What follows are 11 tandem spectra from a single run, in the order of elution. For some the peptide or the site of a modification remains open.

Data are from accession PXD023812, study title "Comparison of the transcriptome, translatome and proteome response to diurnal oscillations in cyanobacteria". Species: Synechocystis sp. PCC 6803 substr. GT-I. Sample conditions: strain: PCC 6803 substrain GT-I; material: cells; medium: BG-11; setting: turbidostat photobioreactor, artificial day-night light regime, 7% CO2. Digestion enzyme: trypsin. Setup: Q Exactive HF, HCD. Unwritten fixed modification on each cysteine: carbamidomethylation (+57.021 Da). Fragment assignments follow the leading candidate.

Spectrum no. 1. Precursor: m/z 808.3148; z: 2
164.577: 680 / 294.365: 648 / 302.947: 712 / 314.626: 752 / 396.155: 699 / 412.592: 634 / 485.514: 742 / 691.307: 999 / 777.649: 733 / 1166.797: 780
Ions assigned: y6+ 691.307
Interpretation: EAGCSM[Oxidation]CLAM[Oxidation]NPDK
P(correct): 60%

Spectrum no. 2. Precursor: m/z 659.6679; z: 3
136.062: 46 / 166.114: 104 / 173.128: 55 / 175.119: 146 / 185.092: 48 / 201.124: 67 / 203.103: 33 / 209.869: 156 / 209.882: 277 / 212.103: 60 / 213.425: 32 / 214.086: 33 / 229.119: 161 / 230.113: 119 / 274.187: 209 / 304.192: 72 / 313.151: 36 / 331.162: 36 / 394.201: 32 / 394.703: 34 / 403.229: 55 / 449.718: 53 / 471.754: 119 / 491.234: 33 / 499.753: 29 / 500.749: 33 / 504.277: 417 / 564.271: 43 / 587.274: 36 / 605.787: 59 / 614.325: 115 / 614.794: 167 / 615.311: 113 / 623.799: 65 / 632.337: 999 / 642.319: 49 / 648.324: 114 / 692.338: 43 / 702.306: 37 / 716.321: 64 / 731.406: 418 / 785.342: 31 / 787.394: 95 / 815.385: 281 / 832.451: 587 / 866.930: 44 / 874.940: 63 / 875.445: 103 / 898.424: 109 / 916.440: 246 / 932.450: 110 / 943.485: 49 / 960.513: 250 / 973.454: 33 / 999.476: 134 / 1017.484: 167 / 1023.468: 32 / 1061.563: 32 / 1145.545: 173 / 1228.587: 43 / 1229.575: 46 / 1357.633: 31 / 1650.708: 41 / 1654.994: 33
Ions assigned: y1+ +R 175.119, y2+ +V 274.187, y3+ +E 403.229, y4+ +T 504.277, y5+ +Q 632.337, y6+ +V 731.406, y7+ +T 832.451, y8+ +Q 960.513, y9+ +T 1061.563, y15++ 874.940, y16++ +D 932.450, b2+ +LD 229.119, b5+ +SDR 587.274, b6+ +E 716.321, b7+ +V 815.385, b8+ +T 916.440, b9+ +T 1017.484, b10+ +Q 1145.545, b11++ +T 623.799, y5-H2O+ 614.325, y5-NH3+ 615.311, y8-NH3+ 943.485, y8-H2O++ 471.754, b8-H2O+ 898.424, b8-H2O++ 449.718, b9-H2O+ 999.476, b10-H2O++ 564.271, b11-H2O+ 1228.587, b11-NH3+ 1229.575, b11-H2O++ 614.794, a2+ 201.124, a7+ 787.394, internal TT-H2O 185.092, internal TT 203.103, internal TQ-H2O 212.103, internal TQ 230.113, internal TTQ-H2O 313.151, internal TTQ 331.162, y15++ iso1 875.445
Interpretation: LDSDREVTTQTVQTEVR
P(correct): 99%
From protein: Cation or drug efflux system protein (slr0454, P74693) | Protein positions: 596-612 | Taxon: Synechocystis sp. | Residues the ladder does not order: S3-R5

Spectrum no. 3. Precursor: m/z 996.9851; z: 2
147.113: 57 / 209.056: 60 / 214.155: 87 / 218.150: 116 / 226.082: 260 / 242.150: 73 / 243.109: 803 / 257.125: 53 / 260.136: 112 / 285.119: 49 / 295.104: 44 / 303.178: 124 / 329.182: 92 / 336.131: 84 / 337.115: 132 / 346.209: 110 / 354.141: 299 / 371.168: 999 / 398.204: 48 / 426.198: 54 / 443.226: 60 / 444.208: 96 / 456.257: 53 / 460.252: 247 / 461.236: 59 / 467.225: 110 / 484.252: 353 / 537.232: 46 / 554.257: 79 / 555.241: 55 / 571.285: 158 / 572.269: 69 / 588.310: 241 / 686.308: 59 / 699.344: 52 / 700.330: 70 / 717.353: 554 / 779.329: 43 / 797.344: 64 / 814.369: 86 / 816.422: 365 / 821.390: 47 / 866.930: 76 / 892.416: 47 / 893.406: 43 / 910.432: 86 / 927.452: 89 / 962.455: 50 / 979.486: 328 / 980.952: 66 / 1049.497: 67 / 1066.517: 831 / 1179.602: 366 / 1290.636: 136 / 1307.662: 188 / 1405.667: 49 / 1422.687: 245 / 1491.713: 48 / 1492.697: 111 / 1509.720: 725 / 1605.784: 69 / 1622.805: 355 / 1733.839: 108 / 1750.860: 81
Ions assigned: y1+ +K 147.113, y2+ +A 218.150, y3+ +Q 346.209, y4+ +N 460.252, y5+ +Q 588.310, y6+ +E 717.353, y7+ +V 816.422, y8+ +Y 979.486, y9+ +S 1066.517, y10+ +L 1179.602, y11+ +Q 1307.662, y12+ +D 1422.687, y13+ +S 1509.720, y14+ +L 1622.805, y15+ +Q 1750.860, b2+ +NQ 243.109, b3+ +Q 371.168, b4+ +L 484.252, b5+ +S 571.285, b6+ +D 686.308, b7+ +Q 814.369, b8+ +L 927.452, b12+ 1405.667, y3-NH3+ 329.182, y4-NH3+ 443.226, y6-H2O+ 699.344, y6-NH3+ 700.330, y8-NH3+ 962.455, y9-NH3+ 1049.497, y11-NH3+ 1290.636, y13-H2O+ 1491.713, y13-NH3+ 1492.697, y14-NH3+ 1605.784, y15-NH3+ 1733.839, y15-H2O++ 866.930, b2-NH3+ 226.082, b3-NH3+ 354.141, b4-NH3+ 467.225, b5-NH3+ 554.257, b7-NH3+ 797.344, b8-NH3+ 910.432, a4+ 456.257, internal QL-CO 214.155, internal QL 242.150, internal QQ 257.125, internal QLSD 444.208
Interpretation: NQQLSDQLSYVEQNQAK
P(correct): 99%
From protein: DNA ligase (lig, P73196) | Protein positions: 175-191 | Taxon: Synechocystis sp. | Residues the ladder does not order: N1-Q2

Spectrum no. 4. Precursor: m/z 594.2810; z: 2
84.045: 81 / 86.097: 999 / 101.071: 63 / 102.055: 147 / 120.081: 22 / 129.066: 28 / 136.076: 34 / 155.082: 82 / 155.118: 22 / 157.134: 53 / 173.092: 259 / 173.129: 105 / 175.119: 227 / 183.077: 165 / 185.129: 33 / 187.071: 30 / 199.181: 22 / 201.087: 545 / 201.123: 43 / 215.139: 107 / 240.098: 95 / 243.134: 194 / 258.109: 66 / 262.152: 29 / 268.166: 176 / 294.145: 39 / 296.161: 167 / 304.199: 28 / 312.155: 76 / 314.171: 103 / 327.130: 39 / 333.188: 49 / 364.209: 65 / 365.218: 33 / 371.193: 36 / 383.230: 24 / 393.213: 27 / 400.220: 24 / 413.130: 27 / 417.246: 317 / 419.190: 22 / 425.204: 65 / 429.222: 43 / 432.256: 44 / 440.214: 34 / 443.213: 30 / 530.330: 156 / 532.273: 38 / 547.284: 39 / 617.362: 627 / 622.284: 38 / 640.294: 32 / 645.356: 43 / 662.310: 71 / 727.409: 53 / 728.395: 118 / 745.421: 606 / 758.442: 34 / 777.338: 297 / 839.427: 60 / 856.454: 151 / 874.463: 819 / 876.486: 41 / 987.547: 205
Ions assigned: y1+ +R 175.119, y2+ +S 262.152, y3+ +A 333.188, y4+ +V 432.256, y5+ +D 547.284, y6+ +D 662.310, y7+ +D 777.338, b3+ +[Gln->pyro-Glu]-QVT 312.155, b3-H2O+ 294.145, b4-H2O+ 393.213, a1+ 84.045, imm Q 101.071
Interpretation: [Gln->pyro-Glu]-QVTVDDDVASR
P(correct): 90%
From protein: Sll0602 protein (sll0602, Q55726) | Protein positions: 404-414 | Taxon: Synechocystis sp. | Residues the ladder does not order: Q1-T3
Another precursor seems to contribute: EAIEQSILER, charge 2, m/z 594.32; its peaks: b2+ 201.087, b3+ 314.171, y3+ 417.246, b4+ 443.213, y4+ 530.330, y5+ 617.362, y6+ 745.421, y7+ 874.463, y8+ 987.547

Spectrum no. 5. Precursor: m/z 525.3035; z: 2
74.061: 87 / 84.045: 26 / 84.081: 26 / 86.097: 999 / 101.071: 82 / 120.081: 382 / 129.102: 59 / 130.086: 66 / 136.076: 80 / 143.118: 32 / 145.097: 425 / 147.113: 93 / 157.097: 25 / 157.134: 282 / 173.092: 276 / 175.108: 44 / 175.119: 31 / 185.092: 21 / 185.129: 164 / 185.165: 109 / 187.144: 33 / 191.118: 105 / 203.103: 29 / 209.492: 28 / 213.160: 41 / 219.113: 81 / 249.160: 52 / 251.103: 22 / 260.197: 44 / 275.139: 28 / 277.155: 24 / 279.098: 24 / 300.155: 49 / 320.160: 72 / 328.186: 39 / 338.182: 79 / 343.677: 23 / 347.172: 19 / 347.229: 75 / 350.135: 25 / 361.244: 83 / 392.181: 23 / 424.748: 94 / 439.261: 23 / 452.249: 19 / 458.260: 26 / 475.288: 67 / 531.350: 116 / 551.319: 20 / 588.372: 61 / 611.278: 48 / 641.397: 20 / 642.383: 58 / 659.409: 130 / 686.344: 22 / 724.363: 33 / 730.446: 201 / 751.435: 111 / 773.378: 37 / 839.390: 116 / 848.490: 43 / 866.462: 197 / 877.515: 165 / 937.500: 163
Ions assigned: y1+ +K 147.113, y2+ +L 260.197, y3+ +T 361.244, y5+ +GI 531.350, y6+ +Q 659.409, y7+ +A 730.446, y8+ +F 877.515, y8++ 439.261, b2+ +TA 173.092, b3+ +F 320.160, y1-H2O+ 129.102, y1-NH3+ 130.086, y6-H2O+ 641.397, y6-NH3+ 642.383, b8-NH3+ 773.378, a1+ 74.061, a2+ 145.097, internal AF-CO 191.118, internal AF 219.113, internal FAQ 347.172, imm Q-NH3 84.045, imm K-NH3 84.081, imm L/I 86.097, imm Q 101.071, imm F 120.081
Interpretation: TAFAQGITLK
P(correct): 99%
From protein: Fumarate hydratase class II (fumC, Q55674) | Protein positions: 428-437 | Taxon: Synechocystis sp. | Residues the ladder does not order: T1-A2, G6-I7
Another precursor seems to contribute: VLDLSADYR, charge 2, m/z 526.27; its peaks: y1+ 175.119, b2+ 213.160, b3+ 328.186, y2+ 338.182, y5+ 611.278, y6+ 724.363, y7+ 839.390

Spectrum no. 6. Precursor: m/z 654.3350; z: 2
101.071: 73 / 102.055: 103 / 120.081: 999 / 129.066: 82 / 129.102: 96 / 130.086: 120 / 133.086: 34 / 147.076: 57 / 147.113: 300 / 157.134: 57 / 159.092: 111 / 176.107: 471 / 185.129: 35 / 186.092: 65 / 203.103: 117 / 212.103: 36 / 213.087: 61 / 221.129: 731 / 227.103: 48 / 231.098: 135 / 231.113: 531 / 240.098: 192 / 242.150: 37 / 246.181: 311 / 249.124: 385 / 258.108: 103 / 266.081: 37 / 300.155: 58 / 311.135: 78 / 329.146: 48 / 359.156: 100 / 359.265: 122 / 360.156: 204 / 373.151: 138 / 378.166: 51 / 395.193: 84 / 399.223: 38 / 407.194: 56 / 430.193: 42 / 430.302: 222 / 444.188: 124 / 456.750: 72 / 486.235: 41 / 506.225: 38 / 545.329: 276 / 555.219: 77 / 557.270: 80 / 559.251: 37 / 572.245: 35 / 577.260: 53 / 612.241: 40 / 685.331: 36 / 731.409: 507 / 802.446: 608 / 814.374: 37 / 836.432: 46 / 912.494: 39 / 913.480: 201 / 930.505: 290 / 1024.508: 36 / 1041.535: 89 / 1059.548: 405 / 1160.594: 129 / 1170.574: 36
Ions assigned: y1+ +K 147.113, y2+ +V 246.181, y3+ +I 359.265, y4+ +A 430.302, y5+ +D 545.329, y6+ +W 731.409, y7+ +A 802.446, y8+ +Q 930.505, y9+ +E 1059.548, y10+ +T 1160.594, b2+ +FT 249.124, b3+ +E 378.166, b4+ +Q 506.225, b5+ +A 577.260, y1-H2O+ 129.102, y1-NH3+ 130.086, y8-H2O+ 912.494, y8-NH3+ 913.480, y8-H2O++ 456.750, y9-H2O+ 1041.535, b2-H2O+ 231.113, b3-H2O+ 360.156, b5-H2O+ 559.251, a2+ 221.129, internal AI-CO 157.134, internal AI 185.129, internal TE-CO 203.103, internal TE-H2O 213.087, internal TE 231.098, internal EQ-H2O 240.098, internal EQ 258.108, internal DAI 300.155, internal EQA-H2O 311.135, internal EQA 329.146, internal TEQ 359.156, internal AWD 373.151, internal DAIV 399.223, internal TEQA 430.193, internal AWDA 444.188, internal WDAI 486.235, imm Q 101.071, imm E 102.055, imm F 120.081, imm W 159.092
Interpretation: FTEQAWDAIVK
P(correct): 99%
From protein: Chaperone protein ClpB 1 (clpB1, P74459) | Protein positions: 9-19 | Taxon: Synechocystis sp. | Residues the ladder does not order: none

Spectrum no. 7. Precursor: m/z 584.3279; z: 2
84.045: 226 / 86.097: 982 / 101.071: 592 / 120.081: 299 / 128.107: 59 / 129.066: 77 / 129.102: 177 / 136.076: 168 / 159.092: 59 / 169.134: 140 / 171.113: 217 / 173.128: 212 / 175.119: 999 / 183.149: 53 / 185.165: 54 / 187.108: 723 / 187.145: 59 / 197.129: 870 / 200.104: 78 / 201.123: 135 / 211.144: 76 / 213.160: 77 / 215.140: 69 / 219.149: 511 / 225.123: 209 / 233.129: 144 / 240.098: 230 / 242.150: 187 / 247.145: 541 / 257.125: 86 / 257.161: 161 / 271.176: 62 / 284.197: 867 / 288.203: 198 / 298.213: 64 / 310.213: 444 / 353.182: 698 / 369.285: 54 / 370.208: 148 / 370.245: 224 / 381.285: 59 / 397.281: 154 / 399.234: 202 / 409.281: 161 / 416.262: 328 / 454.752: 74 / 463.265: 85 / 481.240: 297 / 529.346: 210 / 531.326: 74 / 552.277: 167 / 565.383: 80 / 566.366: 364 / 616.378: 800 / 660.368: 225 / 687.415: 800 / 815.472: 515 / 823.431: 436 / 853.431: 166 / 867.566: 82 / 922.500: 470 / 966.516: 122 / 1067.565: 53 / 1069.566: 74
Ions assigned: y1+ +R 175.119, y2+ +L 288.203, y3+ +Q 416.262, y4+ +L 529.346, y5+ +S 616.378, y6+ +A 687.415, y7+ +Q 815.472, b2+ +[Gln->pyro-Glu]-QL 225.123, b3+ +Q 353.182, b4+ +Q 481.240, b5+ +A 552.277, y2-NH3+ 271.176, y3-NH3+ 399.234, y8-H2O++ 463.265, a1+ 84.045, a2+ 197.129, internal SL-CO 173.128, internal QA 200.104, internal SL 201.123, internal LQ 242.150, internal QQ 257.125, internal LQQ 370.208, imm L/I 86.097, imm Q 101.071
Interpretation: [Gln->pyro-Glu]-QLQQASLQLR
P(correct): 99%
From protein: HlyD family of secretion proteins (hlyD, P74175) | Protein positions: 249-258 | Taxon: Synechocystis sp. | Residues the ladder does not order: Q1-L2

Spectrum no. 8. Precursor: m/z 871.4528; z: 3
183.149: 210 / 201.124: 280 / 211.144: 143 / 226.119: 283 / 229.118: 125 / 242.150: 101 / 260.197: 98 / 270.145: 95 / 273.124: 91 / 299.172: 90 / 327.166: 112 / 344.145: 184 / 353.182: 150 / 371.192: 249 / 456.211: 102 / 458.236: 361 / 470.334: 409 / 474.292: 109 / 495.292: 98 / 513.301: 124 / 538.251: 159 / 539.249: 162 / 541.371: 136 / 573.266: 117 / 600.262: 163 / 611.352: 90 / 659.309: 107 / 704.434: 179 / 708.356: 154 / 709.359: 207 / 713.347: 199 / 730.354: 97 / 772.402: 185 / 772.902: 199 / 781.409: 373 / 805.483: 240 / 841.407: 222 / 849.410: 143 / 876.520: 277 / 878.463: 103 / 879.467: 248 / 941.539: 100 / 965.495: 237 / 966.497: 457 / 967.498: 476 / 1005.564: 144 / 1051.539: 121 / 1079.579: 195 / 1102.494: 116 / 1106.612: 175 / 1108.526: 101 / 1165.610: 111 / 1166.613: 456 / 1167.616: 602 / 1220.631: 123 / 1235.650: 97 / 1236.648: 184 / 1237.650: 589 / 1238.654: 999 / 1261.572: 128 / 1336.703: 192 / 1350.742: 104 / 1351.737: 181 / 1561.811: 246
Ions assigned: y2+ +LK 260.197, y4+ +PL 470.334, y5+ +A 541.371, y6+ +Y 704.434, y7+ +T 805.483, y8+ +A 876.520, y9+ +E 1005.564, y10+ +T 1106.612, y11+ +E 1235.650, y12+ +T 1336.703, y14+ +PQ 1561.811, y14++ 781.409, b2+ +DL 229.118, b3+ +D 344.145, b6+ +AGQ 600.262, b7+ +L 713.347, b8+ +Q 841.407, b10+ +PI 1051.539, y14-H2O++ 772.402, y14-NH3++ 772.902, a2+ 201.124, internal GQL 299.172, internal PQT 327.166, internal PQTE 456.211
Interpretation: DLDAGQLQPIPQTETEATYAPLLK
P(correct): 99%
From protein: Methionyl-tRNA formyltransferase (fmt, Q55163) | Protein positions: 185-208 | Taxon: Synechocystis sp. | Residues the ladder does not order: D1-L2, A4-Q6, P9-I10, P11-Q12, P21-L22, L23-K24

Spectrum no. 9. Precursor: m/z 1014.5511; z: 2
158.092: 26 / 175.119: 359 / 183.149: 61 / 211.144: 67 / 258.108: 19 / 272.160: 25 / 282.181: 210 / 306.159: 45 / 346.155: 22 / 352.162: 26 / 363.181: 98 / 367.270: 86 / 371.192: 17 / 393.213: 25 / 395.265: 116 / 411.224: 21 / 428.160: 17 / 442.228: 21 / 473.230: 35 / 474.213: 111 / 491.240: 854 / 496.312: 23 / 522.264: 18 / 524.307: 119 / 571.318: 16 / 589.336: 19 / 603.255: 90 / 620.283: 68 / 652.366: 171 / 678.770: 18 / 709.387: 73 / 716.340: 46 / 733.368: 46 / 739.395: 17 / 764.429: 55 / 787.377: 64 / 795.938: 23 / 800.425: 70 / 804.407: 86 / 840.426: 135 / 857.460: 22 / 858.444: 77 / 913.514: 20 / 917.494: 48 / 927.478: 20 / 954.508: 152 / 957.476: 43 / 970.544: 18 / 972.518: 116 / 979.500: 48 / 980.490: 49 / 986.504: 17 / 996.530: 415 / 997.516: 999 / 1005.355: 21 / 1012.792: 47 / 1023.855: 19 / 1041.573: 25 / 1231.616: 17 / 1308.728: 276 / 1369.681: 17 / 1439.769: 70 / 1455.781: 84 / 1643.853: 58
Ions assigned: y1+ +R 175.119, y7+ 800.425, y8+ +L 913.514, y9+ +Q 1041.573, y12+ +PAV 1308.728, y13+ +M 1439.769, y15+ +GF 1643.853, b3+ +TAV 272.160, b6+ +IGF 589.336, y1-NH3+ 158.092, b6-H2O+ 571.318
Interpretation: TAVIGFMPAVQLPQGITER
P(correct): 90%
From protein: Slr1444 protein (slr1444, P73516) | Protein positions: 50-68 | Taxon: Synechocystis sp. | Residues the ladder does not order: T1-V3, G5-F6, P8-V10, P13-E18

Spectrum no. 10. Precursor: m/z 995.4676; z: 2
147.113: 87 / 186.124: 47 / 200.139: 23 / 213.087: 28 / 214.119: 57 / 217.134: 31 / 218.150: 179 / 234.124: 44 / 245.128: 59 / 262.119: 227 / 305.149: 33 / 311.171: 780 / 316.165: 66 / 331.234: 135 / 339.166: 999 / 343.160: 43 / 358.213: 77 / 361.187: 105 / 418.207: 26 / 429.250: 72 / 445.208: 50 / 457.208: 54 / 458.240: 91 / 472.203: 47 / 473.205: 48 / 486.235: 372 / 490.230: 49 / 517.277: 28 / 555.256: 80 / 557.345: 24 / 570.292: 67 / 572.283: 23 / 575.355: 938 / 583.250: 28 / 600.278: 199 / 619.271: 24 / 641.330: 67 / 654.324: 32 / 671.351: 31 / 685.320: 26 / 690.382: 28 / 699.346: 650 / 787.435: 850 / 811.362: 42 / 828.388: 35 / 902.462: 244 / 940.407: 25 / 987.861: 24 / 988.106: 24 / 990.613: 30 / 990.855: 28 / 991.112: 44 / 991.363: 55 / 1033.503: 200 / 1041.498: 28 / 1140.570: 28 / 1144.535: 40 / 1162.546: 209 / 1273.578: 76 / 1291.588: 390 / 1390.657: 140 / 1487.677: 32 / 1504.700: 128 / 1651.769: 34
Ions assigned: y1+ +K 147.113, y2+ +A 218.150, y3+ +L 331.234, y5+ +PF 575.355, y6+ +D 690.382, y7+ +P 787.435, y8+ +D 902.462, y9+ +M 1033.503, y10+ +E 1162.546, y11+ +E 1291.588, y12+ +V 1390.657, y13+ +N 1504.700, y14+ +F 1651.769, b4+ 339.166, b5+ +F 486.235, b6+ +N 600.278, b7+ +V 699.346, b8+ +E 828.388, y2-H2O+ 200.139, y10-H2O+ 1144.535, y11-H2O+ 1273.578, y13-NH3+ 1487.677, b6-NH3+ 583.250, b8-NH3+ 811.362, b9-NH3+ 940.407, a4+ 311.171, a5+ 458.240, a6+ 572.283, a7+ 671.351, internal NV-CO 186.124, internal DP 213.087, internal NV 214.119, internal PF-CO 217.134, internal FN-CO 234.124, internal PF 245.128, internal FN 262.119, internal NVE 343.160, internal PFL 358.213, internal VFN 361.187, internal GVFN 418.207, internal PFLA 429.250, internal PDPF 457.208, internal NVEE 472.203, internal FNVE 490.230, internal PDPFL 570.292, internal PDPFLA 641.330
Interpretation: [Gln->pyro-Glu]-QAGVFNVEEMDPDPFLAK
P(correct): 99%
From protein: Carboxyaminopropylagmatine dehydrogenase (slr0049, Q55131) | Protein positions: 361-378 | Taxon: Synechocystis sp. | Residues the ladder does not order: Q1-V4, P14-F15

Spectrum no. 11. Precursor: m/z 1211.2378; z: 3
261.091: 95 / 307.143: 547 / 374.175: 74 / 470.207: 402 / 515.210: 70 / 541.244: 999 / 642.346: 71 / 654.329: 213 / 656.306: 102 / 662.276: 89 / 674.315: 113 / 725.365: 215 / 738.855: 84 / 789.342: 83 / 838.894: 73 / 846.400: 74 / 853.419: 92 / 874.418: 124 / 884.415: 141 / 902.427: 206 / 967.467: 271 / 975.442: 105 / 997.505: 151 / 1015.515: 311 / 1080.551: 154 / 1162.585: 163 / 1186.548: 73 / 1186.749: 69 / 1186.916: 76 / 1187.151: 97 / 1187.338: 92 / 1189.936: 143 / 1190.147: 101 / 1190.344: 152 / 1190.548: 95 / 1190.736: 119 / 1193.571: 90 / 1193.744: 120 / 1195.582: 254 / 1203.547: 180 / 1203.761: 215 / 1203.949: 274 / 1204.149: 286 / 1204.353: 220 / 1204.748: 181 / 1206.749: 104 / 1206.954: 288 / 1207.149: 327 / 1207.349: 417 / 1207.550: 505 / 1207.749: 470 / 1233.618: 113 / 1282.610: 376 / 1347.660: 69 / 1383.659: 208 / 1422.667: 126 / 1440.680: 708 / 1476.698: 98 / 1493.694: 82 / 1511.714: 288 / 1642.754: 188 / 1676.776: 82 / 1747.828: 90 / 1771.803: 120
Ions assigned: y2+ +CK 307.143, y3+ +Y 470.207, y4+ +A 541.244, y5+ +I 654.329, y6+ +A 725.365, y7+ +Q 853.419, y8+ +N 967.467, y9+ +L 1080.551, y10+ +D 1195.582, y11+ +S 1282.610, y12+ +T 1383.659, y13+ +G 1440.680, y14+ +A 1511.714, y15+ +M 1642.754, y16+ +E 1771.803, b2+ +EM 261.091, b3+ +L 374.175, b7+ 674.315, b8+ +D 789.342, b9+ +L 902.427, b10+ +L 1015.515, b11+ +F 1162.585, b12+ +A 1233.618, b13+ +N 1347.660, b14+ +E 1476.698, b16+ +AE 1676.776, b17+ +A 1747.828, y13-H2O+ 1422.667, y14-H2O+ 1493.694, b7-H2O+ 656.306, b9-H2O+ 884.415, b10-H2O+ 997.505
Interpretation: EMLGSGVDLLFANEAEALEMAGTSDLNQAIAYCK
P(correct): 99%
From protein: Uncharacterized sugar kinase slr0537 (slr0537, Q55480) | Protein positions: 206-239 | Taxon: Synechocystis sp. | Residues the ladder does not order: E1-M2, G4-V7, A15-E16, C33-K34